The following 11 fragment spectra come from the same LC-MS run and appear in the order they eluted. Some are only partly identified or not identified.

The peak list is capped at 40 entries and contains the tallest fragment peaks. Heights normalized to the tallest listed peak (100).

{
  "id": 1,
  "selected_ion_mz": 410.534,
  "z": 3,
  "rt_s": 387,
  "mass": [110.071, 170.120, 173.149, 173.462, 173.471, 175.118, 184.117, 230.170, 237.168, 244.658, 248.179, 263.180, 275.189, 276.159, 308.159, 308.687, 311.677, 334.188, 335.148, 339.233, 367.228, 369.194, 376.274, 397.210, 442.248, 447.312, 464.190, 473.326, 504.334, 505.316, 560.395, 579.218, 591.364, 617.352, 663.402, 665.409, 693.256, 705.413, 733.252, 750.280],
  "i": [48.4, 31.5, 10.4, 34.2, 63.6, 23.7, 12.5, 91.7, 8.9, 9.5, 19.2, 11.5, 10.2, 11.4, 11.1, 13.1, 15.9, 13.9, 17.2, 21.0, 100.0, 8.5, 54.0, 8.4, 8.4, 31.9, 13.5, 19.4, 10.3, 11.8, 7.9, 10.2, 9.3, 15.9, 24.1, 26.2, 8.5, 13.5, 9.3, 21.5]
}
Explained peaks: y1 +R (175.118), y2 +C[Carbamidomethyl] (335.148), y3 +E (464.190), y4 +N[Deamidated] (579.218), y5 +N (693.256), y6 +G (750.280), b1 +[TMT6plex]-H (367.228), b1 2+ (184.117), y6-NH3 (733.252), a1 (339.233), imm(H) (110.071), whole tag (230.170)
Putative IDs: {"[TMT6plex]-HIGNN[Deamidated]EC[Carbamidomethyl]R": "98%"}
Elemental formula: C46[13C]4H81N16[15N]O17S
Calculated monoisotopic mass: 1228.5822 Da

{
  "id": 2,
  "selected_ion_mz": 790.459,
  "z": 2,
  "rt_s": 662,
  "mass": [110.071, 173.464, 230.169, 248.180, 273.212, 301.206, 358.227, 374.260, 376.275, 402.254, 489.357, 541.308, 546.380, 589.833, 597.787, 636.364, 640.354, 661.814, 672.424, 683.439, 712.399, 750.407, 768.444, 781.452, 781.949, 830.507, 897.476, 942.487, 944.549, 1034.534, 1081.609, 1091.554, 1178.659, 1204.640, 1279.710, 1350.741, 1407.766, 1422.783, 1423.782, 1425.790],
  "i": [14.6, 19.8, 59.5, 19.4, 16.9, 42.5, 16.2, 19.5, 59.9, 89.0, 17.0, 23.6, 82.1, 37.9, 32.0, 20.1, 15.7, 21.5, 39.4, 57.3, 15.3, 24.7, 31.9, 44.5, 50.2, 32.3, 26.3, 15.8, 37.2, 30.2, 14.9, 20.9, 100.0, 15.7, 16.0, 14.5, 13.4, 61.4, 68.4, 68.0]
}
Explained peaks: y1 +K[TMT6plex] (376.275), y2 +I (489.357), y3 +G (546.380), y4 +H (683.439), y5 +F (830.507), y6 +N (944.549), y7 +H (1081.609), y7 2+ (541.308), y8 +P (1178.659), y8 2+ (589.833), y9 +T (1279.710), y9 2+ (640.354), b1 +[TMT6plex]-A (301.206), b2 +T (402.254), b4 +PH (636.364), b5 +N (750.407), b6 +F (897.476), b7 +H (1034.534), b8 +G (1091.554), b9 +I (1204.640), a1 (273.212), a2 (374.260), p-H2O 2+ (781.452), p-NH3 2+ (781.949), imm(H) (110.071), whole tag (230.169)
Putative IDs: {"[TMT6plex]-ATPHNFHGIK[TMT6plex]": "99%"}
Elemental formula: C67[13C]8H116N18[15N]2O17
Calculated monoisotopic mass: 1578.9036 Da

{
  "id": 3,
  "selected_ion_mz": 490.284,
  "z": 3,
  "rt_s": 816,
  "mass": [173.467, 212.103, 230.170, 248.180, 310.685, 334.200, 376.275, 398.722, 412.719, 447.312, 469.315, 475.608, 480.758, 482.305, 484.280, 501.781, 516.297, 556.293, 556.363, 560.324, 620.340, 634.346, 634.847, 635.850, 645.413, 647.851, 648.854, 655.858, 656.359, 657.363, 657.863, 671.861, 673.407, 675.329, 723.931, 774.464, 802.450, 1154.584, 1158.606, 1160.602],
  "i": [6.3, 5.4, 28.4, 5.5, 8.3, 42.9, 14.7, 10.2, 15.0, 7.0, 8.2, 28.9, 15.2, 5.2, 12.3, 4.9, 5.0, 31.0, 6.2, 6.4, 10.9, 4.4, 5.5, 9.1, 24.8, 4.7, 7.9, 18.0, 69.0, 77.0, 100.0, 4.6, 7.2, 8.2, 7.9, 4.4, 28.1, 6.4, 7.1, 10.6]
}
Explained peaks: y1 +K[TMT6plex] (376.275), y2 +A (447.312), y4 +PT (645.413), y5 2+ +E[Cation:Na] (398.722), b3 +[TMT6plex]-TQT (560.324), b4 +L (673.407), p-H2O 3+ (484.280), whole tag (230.170)
Putative IDs: {"[TMT6plex]-TQTLEPTAK[TMT6plex] plus a sodium ion in place of a proton (+21.982 Da), site not determined": "40%"}

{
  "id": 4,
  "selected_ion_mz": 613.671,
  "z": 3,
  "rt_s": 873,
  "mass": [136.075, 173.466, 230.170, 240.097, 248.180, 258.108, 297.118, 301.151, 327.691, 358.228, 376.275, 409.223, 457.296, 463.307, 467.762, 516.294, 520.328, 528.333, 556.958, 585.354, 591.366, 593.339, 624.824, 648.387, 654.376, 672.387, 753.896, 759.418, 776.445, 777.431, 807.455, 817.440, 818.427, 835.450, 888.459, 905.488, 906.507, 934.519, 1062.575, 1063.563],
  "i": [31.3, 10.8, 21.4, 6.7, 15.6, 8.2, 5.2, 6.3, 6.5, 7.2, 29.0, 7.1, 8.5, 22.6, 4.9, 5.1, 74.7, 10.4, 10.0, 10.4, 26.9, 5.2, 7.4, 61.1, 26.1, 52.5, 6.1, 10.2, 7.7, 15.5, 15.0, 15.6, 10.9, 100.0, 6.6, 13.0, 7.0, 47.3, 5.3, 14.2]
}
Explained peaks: y1 +K[TMT6plex] (376.275), y2 +S (463.307), y3 +G (520.328), y4 +A (591.366), y5 +G (648.387), y6 +Q[Deamidated] (777.431), y7 +Q (905.488), b1 +[TMT6plex]-Q (358.228), b2 +V (457.296), b3 +A (528.333), b4 +G (585.354), b5 +S (672.387), b6 +Y (835.450), b7 +V (934.519), b8 +Q (1062.575), y6-H2O (759.418), y7-NH3 (888.459), b5-H2O (654.376), b6-H2O (817.440), b6-NH3 (818.427), a6 (807.455), QQ[Deamidated] internal (258.108), imm(Y) (136.075), whole tag (230.170)
Putative IDs: {"[TMT6plex]-QVAGSYVQQ[Deamidated]GAGSK[TMT6plex]": "75%", "[TMT6plex]-QVAGSYVQ[Deamidated]QGAGSK[TMT6plex]": "25%"}

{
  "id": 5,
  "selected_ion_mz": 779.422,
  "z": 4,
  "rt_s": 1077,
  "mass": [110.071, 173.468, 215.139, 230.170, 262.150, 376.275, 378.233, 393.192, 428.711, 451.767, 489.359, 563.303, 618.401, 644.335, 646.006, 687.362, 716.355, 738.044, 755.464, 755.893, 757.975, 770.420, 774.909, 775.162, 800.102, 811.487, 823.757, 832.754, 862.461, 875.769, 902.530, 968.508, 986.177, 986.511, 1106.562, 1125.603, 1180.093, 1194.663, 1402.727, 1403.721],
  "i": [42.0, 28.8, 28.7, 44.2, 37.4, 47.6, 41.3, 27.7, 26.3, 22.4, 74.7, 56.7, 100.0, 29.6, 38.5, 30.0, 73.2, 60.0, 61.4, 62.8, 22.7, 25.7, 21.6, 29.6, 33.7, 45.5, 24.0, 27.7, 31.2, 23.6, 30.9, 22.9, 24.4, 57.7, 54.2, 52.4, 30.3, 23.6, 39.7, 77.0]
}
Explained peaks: y1 +K[TMT6plex] (376.275), y2 +I (489.359), y3 +E (618.401), y4 +H (755.464), y4 2+ (378.233), y5 +F (902.530), y5 2+ (451.767), y16 3+ (800.102), b4 (716.355), b8 2+ (687.362), b9 2+ +H (755.893), b13 2+ (968.508), b13 3+ (646.006), b15 2+ +FE (1106.562), b15 3+ (738.044), b16 2+ +F (1180.093), b17 3+ +H (832.754), b18 3+ +E (875.769), y12-NH3 2+ (862.461), p-NH3 4+ (774.909), imm(H) (110.071), whole tag (230.170), p-NH3 4+ 13C (775.162)
Putative IDs: {"[TMT6plex]-YHAN[Deamidated]GNK[TMT6plex]EHPTVQFEFHEIK[TMT6plex] as its M+1 isotope": "90%"}
Elemental formula: C134[13C]12H216N33[15N]3O39
Calculated monoisotopic mass: 3112.6339 Da

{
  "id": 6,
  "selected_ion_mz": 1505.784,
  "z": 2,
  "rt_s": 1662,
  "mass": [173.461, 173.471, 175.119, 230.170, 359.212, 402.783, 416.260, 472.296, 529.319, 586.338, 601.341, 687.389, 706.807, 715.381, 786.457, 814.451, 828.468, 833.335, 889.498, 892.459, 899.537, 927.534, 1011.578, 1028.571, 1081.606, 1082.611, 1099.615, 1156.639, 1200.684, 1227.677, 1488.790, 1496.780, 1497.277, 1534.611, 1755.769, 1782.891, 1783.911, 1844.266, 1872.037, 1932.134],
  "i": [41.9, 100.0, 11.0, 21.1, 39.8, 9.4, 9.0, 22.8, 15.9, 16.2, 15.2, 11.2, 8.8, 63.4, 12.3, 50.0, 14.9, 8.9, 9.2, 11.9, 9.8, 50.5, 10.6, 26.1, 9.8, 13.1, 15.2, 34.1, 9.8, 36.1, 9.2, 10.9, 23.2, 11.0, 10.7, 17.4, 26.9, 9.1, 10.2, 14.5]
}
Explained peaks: y1 +R (175.119), y4 +ALG (416.260), y6 +NA (601.341), y8 +QV (828.468), b1 +[TMT6plex]-E (359.212), b2 +L (472.296), b3 +G (529.319), b4 +G (586.338), b5 +E (715.381), b6 +V (814.451), b7 +L (927.534), b9 +TA (1099.615), b10 +G (1156.639), b11 +A (1227.677), b9-H2O (1081.606), a5 (687.389), a6 (786.457), a7 (899.537), p-H2O 2+ (1496.780), p-NH3 2+ (1497.277), whole tag (230.170), b9-H2O 13C (1082.611)
Putative IDs: {"[TMT6plex]-ELGGEVLTAGAPGSQ[Deamidated]GGGLTAEQVNAALGR": "60%", "[TMT6plex]-ELGGEVLTAGAPGSQGGGLTAEQVNAALGR as its M+1 isotope": "25%"}

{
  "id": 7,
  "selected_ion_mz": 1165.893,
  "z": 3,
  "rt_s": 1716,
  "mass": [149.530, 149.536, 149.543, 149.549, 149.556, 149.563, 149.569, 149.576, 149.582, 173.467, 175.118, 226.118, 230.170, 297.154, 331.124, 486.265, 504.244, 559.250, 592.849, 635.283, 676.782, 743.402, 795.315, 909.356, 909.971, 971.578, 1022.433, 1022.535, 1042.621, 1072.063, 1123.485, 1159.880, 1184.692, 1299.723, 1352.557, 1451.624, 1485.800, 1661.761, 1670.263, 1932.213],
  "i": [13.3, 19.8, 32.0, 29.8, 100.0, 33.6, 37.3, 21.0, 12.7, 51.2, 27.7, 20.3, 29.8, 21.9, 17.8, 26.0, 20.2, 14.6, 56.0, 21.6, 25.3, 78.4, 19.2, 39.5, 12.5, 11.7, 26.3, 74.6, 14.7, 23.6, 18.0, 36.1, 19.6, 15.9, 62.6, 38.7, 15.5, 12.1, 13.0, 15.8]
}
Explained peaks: y1 +R (175.118), y4 +PVD (486.265), y6 +QK[TMT6plex] (971.578), y7 +A (1042.621), y9 +AA (1184.692), y9 2+ (592.849), y10 +D (1299.723), y11 +W (1485.800), y11 2+ (743.402), y14 2+ +AFD (909.971), y16 2+ +PQ (1022.535), y17 2+ +V (1072.063), b2 +[TMT6plex]-C[Carbamidomethyl]N (504.244), b3 +M (635.283), b4 +C[Carbamidomethyl] (795.315), b5 +N (909.356), b6 +L (1022.433), b7 +T (1123.485), b9 +ND (1352.557), b10 +V (1451.624), p-NH3 3+ (1159.880), PQ internal (226.118), PQA internal (297.154), TND internal (331.124), PQAFD internal (559.250), whole tag (230.170)
Putative IDs: {"[TMT6plex]-C[Carbamidomethyl]NMC[Carbamidomethyl]NLTNDVPQAFDWDAAAQK[TMT6plex]PVDR as its M+1 isotope": "99%"}
Elemental formula: C143[13C]8H234N40[15N]2O47S3
Calculated monoisotopic mass: 3493.6583 Da

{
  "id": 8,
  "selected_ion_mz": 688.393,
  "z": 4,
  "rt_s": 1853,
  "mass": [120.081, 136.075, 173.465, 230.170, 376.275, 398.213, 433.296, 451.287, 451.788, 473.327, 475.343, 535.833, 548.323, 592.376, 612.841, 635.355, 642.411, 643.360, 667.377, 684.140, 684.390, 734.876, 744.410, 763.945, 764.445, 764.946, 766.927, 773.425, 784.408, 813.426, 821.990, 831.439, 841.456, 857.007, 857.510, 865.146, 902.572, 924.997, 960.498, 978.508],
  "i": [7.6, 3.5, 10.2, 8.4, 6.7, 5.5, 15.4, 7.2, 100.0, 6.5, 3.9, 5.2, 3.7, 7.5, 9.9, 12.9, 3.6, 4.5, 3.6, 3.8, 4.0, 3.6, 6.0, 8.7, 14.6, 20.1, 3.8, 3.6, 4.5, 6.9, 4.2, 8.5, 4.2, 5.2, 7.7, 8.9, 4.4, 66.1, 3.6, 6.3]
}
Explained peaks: -
Putative IDs: not identified

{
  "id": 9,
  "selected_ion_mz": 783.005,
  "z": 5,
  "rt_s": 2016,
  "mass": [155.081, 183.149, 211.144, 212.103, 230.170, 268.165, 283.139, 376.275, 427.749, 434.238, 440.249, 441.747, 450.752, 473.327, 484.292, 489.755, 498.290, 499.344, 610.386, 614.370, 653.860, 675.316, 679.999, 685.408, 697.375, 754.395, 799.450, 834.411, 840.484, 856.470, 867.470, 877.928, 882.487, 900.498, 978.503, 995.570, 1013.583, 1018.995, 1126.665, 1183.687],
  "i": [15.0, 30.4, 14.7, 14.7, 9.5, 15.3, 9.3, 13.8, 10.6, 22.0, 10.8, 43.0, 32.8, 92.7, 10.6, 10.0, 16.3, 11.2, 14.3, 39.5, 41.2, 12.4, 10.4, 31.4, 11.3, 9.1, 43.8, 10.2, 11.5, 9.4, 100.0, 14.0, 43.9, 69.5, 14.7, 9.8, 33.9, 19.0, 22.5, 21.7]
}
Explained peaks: y1 +K[TMT6plex] (376.275), y2 +P (473.327), y3 +H (610.386), y5 +PC[Carbamidomethyl] (867.470), y5 2+ (434.238), y9 2+ (653.860), y10 2+ +S (697.375), y11 2+ +N (754.395), y12 2+ +C[Carbamidomethyl] (834.411), y13 2+ +S (877.928), y16 2+ +PNA (1018.995), b3 +[TMT6plex]-VGI (499.344), b4 +D (614.370), b5 +A (685.408), b6 +N (799.450), b7 +T (900.498), b8 +I (1013.583), b9 +L (1126.665), b10 +G (1183.687), y6-NH3 (978.503), y6-NH3 2+ (489.755), b7-H2O (882.487), b8-H2O (995.570), GP internal (155.081), PI-CO internal (183.149), PI internal (211.144), PN internal (212.103), LGP internal (268.165), PNA internal (283.139), PTLQ internal (440.249), whole tag (230.170)
Putative IDs: {"[TMT6plex]-VGIDANTILGPIM[Oxidation]AFDPNASC[Carbamidomethyl]NSPTLQPC[Carbamidomethyl]HPK[TMT6plex] as its M+1 isotope": "90%"}
Elemental formula: C164[13C]8H275N43[15N]2O52S3
Calculated monoisotopic mass: 3908.9629 Da

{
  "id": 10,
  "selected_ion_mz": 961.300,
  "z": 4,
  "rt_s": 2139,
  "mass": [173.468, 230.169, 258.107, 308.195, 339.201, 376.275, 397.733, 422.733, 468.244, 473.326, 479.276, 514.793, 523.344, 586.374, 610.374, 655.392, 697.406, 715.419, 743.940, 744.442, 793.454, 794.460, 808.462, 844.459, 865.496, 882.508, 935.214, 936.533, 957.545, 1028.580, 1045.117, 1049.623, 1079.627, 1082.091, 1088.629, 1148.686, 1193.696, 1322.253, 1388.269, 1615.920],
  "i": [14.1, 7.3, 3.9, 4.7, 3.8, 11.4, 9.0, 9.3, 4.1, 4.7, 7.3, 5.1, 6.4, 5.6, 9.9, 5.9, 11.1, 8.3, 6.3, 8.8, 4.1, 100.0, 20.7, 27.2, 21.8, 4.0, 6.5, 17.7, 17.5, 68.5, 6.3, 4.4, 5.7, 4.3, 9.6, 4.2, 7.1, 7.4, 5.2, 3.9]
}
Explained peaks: y1 +K[TMT6plex] (376.275), y2 +F (523.344), y3 +S (610.374), y4 +S (697.406), y5 +P (794.460), y5 2+ (397.733), y6 +A (865.496), y7 +A (936.533), y8 +L (1049.623), b4 (586.374), b5 +E (715.419), b6 +E (844.459), b7 +L (957.545), b8 +A (1028.580), b18 2+ (1045.117), b19 2+ +S (1088.629), b21 2+ +PL (1193.696), b23 2+ +QE (1322.253), b19-H2O 2+ (1079.627), QE internal (258.107), PPL internal (308.195), PLQ internal (339.201), PLQE internal (468.244), PPLPLH internal (655.392), whole tag (230.169)
Putative IDs: {"[TMT6plex]-GSIVEELAPPLPLHPPLVSPLQEM[Oxidation]LAAPSSFK[TMT6plex] as its M+3 isotope": "90%"}
Elemental formula: C172[13C]8H290N38[15N]2O49S
Calculated monoisotopic mass: 3838.1360 Da

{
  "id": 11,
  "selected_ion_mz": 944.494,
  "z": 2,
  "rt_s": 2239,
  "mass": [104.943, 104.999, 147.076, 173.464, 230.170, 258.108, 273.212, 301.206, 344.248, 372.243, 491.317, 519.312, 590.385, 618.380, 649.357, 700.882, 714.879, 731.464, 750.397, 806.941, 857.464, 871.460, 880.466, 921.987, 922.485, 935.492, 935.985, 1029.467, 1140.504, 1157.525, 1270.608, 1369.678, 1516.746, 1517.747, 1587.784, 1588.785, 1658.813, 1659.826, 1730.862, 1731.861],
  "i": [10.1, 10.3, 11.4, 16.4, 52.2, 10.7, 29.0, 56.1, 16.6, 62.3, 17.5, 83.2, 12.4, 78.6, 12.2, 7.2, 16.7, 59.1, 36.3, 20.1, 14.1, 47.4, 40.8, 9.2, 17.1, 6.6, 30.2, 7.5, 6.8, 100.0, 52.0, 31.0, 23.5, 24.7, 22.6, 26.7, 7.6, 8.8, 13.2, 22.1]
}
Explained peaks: y1 +Q (147.076), y10 (1157.525), y11 +L (1270.608), y12 +V (1369.678), y13 +F (1516.746), y14 +A (1587.784), b1 +[TMT6plex]-A (301.206), b2 +A (372.243), b3 +F (519.312), b4 +V (618.380), b5 +L (731.464), y10-NH3 (1140.504), a1 (273.212), a2 (344.248), a3 (491.317), a4 (590.385), p-H2O 2+ (935.492), p-NH3 2+ (935.985), whole tag (230.170), y13 13C (1517.747), y14 13C (1588.785)
Putative IDs: {"[TMT6plex]-AAFVLPTFAQMALEQ and a sodium ion in place of a proton (+21.982 Da), position not fixed by the fragments": "40%"}

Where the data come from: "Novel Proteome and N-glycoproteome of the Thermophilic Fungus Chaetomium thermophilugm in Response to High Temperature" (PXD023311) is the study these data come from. Sampled organism(s): Thermochaetoides thermophila. Recorded for this sample: strain: CGMCC 3.17990; material: mycelium; medium: CCM medium; time: 3 days growth; temperature: 30, 50 and 55 °C mixed in one TMT set; fraction: 1. The digesting enzyme was trypsin. Run on Q Exactive Plus, fragmented with HCD.